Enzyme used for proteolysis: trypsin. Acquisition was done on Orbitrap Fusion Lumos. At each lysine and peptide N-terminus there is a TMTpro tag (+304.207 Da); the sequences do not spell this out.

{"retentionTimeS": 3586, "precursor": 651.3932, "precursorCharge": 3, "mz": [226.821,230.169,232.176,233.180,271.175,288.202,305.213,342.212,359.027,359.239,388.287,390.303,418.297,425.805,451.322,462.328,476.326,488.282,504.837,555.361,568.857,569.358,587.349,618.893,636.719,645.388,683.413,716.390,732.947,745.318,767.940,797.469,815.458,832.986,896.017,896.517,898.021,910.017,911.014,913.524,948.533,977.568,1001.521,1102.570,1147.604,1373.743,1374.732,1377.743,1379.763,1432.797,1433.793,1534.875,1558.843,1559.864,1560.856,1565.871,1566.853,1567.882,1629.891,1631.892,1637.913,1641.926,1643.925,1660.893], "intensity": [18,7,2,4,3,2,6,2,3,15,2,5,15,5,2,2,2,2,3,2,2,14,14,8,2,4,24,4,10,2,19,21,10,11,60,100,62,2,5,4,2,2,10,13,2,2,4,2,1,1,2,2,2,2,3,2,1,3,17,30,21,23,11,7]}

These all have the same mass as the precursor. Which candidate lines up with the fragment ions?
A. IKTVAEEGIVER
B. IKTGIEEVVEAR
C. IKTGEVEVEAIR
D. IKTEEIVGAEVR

Option C: IKTGEVEVEAIR.

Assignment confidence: almost certain, 99%
Fragment annotation: 288.202 [y2], 359.239 [y3], 488.282 [y4], 587.349 [y5], 716.390 [y6], 815.458 [y7], 1001.521 [y9], 1102.570 [y10], 1534.875 [y11], 767.940 [y11^2], 418.297 [b1], 425.805 [b2^2], 476.326 [b3^2], 504.837 [b4^2], 569.358 [b5^2], 618.893 [b6^2], 683.413 [b7^2], 732.947 [b8^2], 797.469 [b9^2], 832.986 [b10^2], 271.175 [y2-NH3], 342.212 [y3-NH3], 390.303 [a1], 645.388 [precursor-H2O^3], 305.213 [cleaved tag]